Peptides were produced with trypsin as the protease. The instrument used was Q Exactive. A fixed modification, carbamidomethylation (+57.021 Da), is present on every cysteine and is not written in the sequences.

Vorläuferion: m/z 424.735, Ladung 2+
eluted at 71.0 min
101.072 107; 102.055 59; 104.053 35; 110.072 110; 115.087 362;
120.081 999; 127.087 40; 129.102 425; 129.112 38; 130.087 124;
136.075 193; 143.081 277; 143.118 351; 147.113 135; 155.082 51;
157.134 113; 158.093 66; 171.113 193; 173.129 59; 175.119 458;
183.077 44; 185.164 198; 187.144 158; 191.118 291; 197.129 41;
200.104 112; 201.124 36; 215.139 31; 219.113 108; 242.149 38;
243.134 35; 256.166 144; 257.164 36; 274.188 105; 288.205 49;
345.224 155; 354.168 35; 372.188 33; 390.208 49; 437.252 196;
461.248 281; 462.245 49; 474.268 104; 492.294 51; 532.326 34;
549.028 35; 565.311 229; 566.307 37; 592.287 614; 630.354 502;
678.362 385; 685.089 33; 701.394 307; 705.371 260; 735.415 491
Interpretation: FAGVEGLR (98%)
Modifications: none; Chemical formula: C38H61N11O11; Calculated mass: 847.4552 Da; Precursor neutral mass: 847.455 Da
Peak assignments: 175.12 y1 | 288.21 y2 | 345.22 y3 | 474.27 y4 | 630.35 y6 | 701.39 y7 | 219.11 b2 | 158.09 y1-NH3 | 191.12 a2 | 102.06 imm E | 120.08 imm F | 129.11 imm R